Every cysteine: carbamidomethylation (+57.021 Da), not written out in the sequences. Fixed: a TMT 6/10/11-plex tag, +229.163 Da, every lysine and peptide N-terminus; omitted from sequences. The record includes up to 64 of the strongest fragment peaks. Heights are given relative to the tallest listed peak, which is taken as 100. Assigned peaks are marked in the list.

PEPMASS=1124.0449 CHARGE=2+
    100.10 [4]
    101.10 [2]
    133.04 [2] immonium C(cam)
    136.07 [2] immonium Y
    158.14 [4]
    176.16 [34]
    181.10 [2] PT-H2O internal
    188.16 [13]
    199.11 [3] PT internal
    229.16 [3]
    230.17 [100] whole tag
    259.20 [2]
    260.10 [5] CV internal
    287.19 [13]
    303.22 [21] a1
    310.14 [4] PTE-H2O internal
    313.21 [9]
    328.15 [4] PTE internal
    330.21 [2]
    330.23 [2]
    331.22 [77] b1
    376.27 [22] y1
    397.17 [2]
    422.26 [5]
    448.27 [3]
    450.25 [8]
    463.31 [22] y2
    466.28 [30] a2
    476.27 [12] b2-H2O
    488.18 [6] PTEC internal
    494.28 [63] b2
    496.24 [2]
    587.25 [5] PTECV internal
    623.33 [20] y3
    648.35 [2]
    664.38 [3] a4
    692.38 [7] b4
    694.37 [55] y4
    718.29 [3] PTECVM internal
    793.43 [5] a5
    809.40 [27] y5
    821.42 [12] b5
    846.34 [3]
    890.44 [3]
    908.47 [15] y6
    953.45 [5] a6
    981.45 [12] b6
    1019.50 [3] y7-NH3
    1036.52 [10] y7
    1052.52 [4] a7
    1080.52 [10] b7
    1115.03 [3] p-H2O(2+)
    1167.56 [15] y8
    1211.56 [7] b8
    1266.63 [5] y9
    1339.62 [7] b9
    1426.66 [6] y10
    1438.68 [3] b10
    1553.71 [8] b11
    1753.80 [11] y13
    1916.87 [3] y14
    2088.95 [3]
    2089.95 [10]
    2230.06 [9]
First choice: TYPTECVMQVDACSK
Certainty: 99%
Modified residues: only the fixed ones | Calculated monoisotopic mass: 2246.0787 Da | Error: -1.5 ppm | Intensity explained: 82% | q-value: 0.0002 | From protein: Kazal-like domain-containing protein (NEMVEDRAFT_v1g9249, A7TB37) | Location: 25-39 | Organism: Nematostella vectensis | Residues the ladder does not order: P3-T4

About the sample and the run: The sample material stems from Nematostella vectensis. Digestion was done with trypsin. Measurements were performed with Q Exactive as the instrument.